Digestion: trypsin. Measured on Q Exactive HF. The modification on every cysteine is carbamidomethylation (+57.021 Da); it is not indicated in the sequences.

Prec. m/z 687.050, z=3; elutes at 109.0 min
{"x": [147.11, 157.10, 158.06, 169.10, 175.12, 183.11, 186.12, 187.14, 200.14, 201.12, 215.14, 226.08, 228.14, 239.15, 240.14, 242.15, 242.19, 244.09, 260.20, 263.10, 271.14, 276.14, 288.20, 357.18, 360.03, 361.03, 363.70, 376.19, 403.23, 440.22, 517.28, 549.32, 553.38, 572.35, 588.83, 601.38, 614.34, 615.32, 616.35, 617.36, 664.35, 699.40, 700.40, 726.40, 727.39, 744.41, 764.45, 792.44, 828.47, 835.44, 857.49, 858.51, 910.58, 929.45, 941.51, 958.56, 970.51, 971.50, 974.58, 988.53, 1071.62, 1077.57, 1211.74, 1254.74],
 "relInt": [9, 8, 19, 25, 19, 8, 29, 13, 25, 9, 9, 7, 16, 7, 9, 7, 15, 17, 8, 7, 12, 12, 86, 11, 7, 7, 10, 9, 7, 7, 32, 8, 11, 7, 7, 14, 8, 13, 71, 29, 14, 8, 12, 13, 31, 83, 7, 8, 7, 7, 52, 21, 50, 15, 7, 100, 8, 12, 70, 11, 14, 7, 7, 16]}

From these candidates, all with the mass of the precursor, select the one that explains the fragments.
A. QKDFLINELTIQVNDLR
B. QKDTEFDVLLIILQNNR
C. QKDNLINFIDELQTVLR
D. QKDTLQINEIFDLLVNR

A = QKDFLINELTIQVNDLR.

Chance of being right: 99%
Labelled peaks:
mz,ion
288.20,y2
744.41,y6
616.35,y5
857.49,y7
517.28,y4
175.12,y1
1071.62,y9
726.40,y6-H2O
615.32,b5-NH3
357.18,int(INE)
363.70,y6-H2O^2
240.14,b2-NH3
376.19,int(DFL)
970.51,b8-H2O
614.34,b5-H2O
403.23,y3
239.15,b2-H2O
941.51,y8-NH3